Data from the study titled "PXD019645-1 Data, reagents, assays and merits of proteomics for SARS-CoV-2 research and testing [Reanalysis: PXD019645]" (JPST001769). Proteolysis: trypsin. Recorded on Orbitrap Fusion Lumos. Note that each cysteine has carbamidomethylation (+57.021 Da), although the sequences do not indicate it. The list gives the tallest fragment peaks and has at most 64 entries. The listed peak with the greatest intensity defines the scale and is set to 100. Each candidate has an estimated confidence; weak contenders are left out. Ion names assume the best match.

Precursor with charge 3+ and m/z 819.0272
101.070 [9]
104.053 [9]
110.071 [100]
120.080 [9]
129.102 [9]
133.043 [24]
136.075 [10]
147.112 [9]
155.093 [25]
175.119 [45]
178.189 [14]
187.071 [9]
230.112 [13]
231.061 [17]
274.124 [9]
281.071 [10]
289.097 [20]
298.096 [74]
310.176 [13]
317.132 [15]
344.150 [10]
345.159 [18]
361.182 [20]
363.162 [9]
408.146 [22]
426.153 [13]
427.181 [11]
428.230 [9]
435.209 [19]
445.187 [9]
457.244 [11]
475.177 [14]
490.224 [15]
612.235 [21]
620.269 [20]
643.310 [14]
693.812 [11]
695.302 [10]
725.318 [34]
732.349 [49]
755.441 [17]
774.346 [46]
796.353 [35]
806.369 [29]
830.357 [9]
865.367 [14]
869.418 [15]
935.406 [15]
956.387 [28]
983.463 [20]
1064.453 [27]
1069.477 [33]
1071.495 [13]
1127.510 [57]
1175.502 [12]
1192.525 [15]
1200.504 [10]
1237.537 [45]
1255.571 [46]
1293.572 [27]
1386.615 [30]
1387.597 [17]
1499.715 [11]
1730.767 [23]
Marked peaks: 175.12 [y1]; 361.18 [y3]; 490.22 [y4]; 732.35 [y6]; 869.42 [y7]; 435.21 [y7²⁺]; 983.46 [y8]; 1127.51 [y10]; 1255.57 [y11]; 1386.62 [y12]; 693.81 [y12²⁺]; 1499.72 [y13]; 830.36 [y14²⁺]; 1730.77 [y15]; 298.10 [b2]; 426.15 [b3]; 612.24 [b4]; 725.32 [b5]; 363.16 [b5²⁺]; 796.35 [b6]; 956.39 [b7]; 1069.48 [b8]; 1200.50 [b9]; 344.15 [y3-NH3]; 1237.54 [y11-H2O]; 408.15 [b3-H2O]; 187.07 [int. AD]; 274.12 [int. CL]; 289.10 [int. CQ]; 345.16 [int. LAC]; 428.23 [int. QWL]; 475.18 [int. CQW]; 101.07 [imm(Q)]; 104.05 [imm(M)]; 110.07 [imm(H)]; 133.04 [imm(C(cam))]
Sequence: HCQWLACLMQGSNHLEEADR
Conf.: almost certain, 99%
Modifications: only the fixed ones | Formula: C101H155N33O33S3 | Theoretical neutral mass: 2454.0627 Da | Mass error: -1.2 ppm | Share of listed intensity explained: 67% | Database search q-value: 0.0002 | Precursor neutral mass: 2454.060 Da | Residues whose order the peaks leave open: H1-C2, G11-S12, L15-E16, A18-D19